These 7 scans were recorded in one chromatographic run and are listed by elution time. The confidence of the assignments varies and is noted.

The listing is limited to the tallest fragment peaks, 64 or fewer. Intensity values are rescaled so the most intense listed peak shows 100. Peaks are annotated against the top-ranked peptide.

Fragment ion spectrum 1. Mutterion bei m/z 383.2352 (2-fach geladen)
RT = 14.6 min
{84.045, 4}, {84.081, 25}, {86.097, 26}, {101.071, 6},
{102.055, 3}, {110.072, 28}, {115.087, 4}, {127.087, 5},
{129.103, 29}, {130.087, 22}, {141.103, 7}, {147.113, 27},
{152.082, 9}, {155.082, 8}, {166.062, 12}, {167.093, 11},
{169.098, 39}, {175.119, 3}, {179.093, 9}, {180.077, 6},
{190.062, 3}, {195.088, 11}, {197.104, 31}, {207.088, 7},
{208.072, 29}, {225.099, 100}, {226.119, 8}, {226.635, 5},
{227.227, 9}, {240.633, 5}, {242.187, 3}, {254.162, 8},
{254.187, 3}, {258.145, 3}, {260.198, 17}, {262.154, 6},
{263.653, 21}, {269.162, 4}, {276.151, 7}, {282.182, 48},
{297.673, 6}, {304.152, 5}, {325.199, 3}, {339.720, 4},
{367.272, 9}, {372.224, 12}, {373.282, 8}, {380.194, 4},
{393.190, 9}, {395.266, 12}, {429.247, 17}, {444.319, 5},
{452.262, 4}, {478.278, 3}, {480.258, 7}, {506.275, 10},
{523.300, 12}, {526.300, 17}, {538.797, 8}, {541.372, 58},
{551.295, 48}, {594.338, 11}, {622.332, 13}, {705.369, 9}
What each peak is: 147.113 -> y1 +K | 260.198 -> y2 +L | 373.282 -> y3 +I | 444.319 -> y4 +A | 541.372 -> y5 +P | 339.720 -> y6 2+ +H | 225.099 -> b2 +SH | 393.190 -> b4 +PA | 506.275 -> b5 +I | 129.103 -> y1-H2O | 130.087 -> y1-NH3 | 242.187 -> y2-H2O | 207.088 -> b2-H2O | 197.104 -> a2 | 478.278 -> a5 | 282.182 -> internal-PAI | 395.266 -> internal-PAIL | 84.081 -> K-NH3 immonium | 86.097 -> L/I immonium | 110.072 -> H immonium
Proposed sequence: SHPAILK [very strong, 98%]
Modified residues: none
Calculated mass: 764.4545 Da
Precursor neutral mass: 764.456 Da
Another precursor seems to contribute: APRPEAPGPQK (3+, m/z 383.21): 169.098 -> b2 | 325.199 -> b3 | 372.224 -> y3 | 429.247 -> y4 | 526.300 -> y5 | 551.295 -> b5 | 622.332 -> b6

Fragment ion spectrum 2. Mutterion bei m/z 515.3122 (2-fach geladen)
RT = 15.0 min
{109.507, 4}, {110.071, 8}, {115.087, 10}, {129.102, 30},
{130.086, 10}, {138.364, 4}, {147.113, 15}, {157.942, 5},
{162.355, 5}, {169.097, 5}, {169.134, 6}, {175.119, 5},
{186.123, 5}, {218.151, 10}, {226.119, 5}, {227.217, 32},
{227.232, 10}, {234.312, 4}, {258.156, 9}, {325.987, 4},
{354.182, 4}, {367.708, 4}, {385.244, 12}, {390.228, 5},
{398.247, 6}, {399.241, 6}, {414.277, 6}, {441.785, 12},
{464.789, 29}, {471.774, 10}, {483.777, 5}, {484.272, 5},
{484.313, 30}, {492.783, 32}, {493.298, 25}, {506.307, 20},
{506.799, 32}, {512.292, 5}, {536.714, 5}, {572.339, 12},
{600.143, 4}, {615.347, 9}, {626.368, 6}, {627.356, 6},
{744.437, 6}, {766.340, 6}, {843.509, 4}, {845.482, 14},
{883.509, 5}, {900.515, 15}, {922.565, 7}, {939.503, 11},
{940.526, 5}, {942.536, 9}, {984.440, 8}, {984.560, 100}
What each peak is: no ion series assigned
Proposed sequence: unassigned
Precursor neutral mass: 1028.610 Da

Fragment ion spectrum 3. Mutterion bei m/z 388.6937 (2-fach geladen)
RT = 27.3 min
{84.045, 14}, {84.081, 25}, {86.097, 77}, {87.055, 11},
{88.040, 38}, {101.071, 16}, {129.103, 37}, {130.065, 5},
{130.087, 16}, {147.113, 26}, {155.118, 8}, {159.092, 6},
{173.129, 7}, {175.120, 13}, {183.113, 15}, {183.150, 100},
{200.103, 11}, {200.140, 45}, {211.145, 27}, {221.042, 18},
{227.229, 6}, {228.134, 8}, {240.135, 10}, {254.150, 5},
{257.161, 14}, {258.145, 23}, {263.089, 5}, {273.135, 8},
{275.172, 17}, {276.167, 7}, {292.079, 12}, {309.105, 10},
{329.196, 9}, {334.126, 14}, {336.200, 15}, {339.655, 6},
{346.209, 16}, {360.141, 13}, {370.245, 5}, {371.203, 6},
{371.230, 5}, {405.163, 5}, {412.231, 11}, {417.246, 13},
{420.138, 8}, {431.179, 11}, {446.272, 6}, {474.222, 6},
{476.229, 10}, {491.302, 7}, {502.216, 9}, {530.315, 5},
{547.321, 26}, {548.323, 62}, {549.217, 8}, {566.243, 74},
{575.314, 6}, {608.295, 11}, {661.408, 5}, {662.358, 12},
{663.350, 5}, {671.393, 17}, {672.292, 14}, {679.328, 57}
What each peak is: no ion series assigned
Proposed sequence: unidentified
Precursor neutral mass: 775.373 Da

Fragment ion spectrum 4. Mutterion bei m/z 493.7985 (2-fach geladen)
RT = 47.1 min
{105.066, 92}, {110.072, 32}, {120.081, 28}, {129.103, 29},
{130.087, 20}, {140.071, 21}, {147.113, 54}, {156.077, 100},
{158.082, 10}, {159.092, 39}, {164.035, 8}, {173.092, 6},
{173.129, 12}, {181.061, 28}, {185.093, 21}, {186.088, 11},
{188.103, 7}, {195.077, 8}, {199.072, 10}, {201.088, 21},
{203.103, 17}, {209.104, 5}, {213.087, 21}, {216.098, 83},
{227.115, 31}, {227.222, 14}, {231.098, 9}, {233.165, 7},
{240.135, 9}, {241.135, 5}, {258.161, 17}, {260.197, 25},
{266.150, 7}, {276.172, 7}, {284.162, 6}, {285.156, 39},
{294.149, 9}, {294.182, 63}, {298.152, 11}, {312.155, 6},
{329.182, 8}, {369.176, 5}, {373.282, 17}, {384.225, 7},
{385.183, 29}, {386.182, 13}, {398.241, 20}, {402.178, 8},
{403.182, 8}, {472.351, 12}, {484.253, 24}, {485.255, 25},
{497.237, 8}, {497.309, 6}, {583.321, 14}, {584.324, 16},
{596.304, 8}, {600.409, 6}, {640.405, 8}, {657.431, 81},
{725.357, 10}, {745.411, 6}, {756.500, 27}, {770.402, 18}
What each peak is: 147.113 -> y1 +K | 260.197 -> y2 +I | 373.282 -> y3 +I | 472.351 -> y4 +V | 600.409 -> y5 +Q | 657.431 -> y6 +G | 756.500 -> y7 +V | 231.098 -> b2 +ET | 129.103 -> y1-H2O | 130.087 -> y1-NH3 | 640.405 -> y6-NH3 | 213.087 -> b2-H2O | 312.155 -> b3-H2O | 369.176 -> b4-H2O | 497.237 -> b5-H2O | 596.304 -> b6-H2O | 203.103 -> a2 | 285.156 -> internal-VGQ | 384.225 -> internal-VGQV | 398.241 -> internal-GQVI
Proposed sequence: ETVGQVIIK [very strong, 99%]
Modified residues: none
Calculated mass: 985.5808 Da
Protein match: Bifunctional UDP-N-acetylglucosamine transferase and deubiquitinase ALG13 isoform X1 (alg13, A0AC58I980)
Position in protein: 86-94
Precursor neutral mass: 985.582 Da

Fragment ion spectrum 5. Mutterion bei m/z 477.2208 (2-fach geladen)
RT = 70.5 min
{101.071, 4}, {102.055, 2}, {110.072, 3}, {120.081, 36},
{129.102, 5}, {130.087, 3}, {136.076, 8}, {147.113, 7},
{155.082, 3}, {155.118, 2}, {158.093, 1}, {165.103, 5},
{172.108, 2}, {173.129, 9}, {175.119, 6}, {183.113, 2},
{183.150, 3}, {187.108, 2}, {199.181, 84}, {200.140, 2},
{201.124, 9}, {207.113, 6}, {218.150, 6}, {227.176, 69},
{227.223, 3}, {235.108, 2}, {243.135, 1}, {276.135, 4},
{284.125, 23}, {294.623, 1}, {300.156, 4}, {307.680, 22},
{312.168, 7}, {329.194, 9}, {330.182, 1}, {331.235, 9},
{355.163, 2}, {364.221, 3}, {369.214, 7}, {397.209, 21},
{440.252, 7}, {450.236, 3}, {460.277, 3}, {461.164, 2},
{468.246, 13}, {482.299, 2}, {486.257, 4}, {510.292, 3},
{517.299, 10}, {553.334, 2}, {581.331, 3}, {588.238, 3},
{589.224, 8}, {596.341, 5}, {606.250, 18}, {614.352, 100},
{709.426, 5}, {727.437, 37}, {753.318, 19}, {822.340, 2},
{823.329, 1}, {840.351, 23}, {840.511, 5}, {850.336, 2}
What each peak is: 175.119 -> y1 +R | 329.194 -> y3 +PG | 606.250 -> y5 +QC[+45.9877] | 753.318 -> y6 +F | 840.351 -> y7 +S | 201.124 -> b2 +LS | 158.093 -> y1-NH3 | 312.168 -> y3-NH3 | 461.164 -> y4-NH3 | 589.224 -> y5-NH3 | 822.340 -> y7-H2O | 823.329 -> y7-NH3 | 183.113 -> b2-H2O | 330.182 -> b3-H2O | 173.129 -> a2 | 101.071 -> Q immonium | 120.081 -> F immonium
Proposed sequence: LSFQC[+45.9877]PGR [strong, 90%]
Protein match: Scaffold protein ILK (ilk, Q6PHD6)
Position in protein: 342-349
Precursor neutral mass: 952.427 Da

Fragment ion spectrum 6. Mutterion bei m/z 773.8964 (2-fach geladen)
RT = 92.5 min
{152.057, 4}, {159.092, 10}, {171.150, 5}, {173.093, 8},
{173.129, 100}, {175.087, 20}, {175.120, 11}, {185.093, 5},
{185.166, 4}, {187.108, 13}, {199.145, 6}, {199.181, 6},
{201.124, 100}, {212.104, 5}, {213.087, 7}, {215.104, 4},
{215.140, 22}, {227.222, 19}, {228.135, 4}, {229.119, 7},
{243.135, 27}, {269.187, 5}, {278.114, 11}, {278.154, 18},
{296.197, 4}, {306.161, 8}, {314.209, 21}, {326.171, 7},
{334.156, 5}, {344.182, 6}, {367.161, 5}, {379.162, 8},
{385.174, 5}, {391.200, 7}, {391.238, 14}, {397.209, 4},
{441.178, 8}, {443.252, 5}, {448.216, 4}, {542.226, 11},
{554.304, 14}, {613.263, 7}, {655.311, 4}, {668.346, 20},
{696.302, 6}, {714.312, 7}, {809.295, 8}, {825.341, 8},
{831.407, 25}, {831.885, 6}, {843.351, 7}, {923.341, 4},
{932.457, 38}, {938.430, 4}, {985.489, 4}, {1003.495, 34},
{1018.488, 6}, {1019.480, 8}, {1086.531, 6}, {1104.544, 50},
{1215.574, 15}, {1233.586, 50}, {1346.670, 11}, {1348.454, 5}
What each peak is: no ion series assigned
Proposed sequence: no confident match
Precursor neutral mass: 1545.778 Da

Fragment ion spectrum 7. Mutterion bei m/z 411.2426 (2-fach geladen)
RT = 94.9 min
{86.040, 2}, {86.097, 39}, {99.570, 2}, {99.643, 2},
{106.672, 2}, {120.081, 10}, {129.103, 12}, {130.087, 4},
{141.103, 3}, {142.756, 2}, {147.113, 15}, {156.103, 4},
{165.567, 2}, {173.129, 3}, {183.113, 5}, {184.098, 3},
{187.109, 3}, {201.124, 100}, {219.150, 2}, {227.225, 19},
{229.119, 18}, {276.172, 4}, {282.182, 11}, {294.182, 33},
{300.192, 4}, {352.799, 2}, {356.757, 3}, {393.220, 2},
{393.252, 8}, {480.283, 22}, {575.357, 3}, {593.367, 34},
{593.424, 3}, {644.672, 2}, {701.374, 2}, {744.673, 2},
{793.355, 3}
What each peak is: 147.113 -> y1 +K | 294.182 -> y2 +F | 393.252 -> y3 +V | 480.283 -> y4 +S | 593.367 -> y5 +L | 229.119 -> b2 +DL | 129.103 -> y1-H2O | 130.087 -> y1-NH3 | 276.172 -> y2-H2O | 575.357 -> y5-H2O | 201.124 -> a2 | 187.109 -> internal-SV | 282.182 -> internal-LSV-H2O | 300.192 -> internal-LSV | 86.097 -> L/I immonium | 120.081 -> F immonium
Proposed sequence: DLLSVFK [strong, 90%]
Modified residues: none
Calculated mass: 820.4695 Da
Protein match: RNA-binding motif protein 34 (rbm34, Q6DHU2)
Position in protein: 164-170
Precursor neutral mass: 820.471 Da

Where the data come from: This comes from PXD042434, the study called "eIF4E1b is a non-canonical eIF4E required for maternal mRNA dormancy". Material from Danio rerio was analysed. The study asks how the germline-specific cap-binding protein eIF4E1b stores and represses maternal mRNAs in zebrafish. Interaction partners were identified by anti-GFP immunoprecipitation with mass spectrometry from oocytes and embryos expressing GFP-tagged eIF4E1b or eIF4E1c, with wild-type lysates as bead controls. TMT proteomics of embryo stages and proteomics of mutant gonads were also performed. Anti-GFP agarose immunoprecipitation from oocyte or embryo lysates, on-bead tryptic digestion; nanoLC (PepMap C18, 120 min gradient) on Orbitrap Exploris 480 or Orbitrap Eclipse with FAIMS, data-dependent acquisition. Protease used: trypsin. Acquired with HCD fragmentation.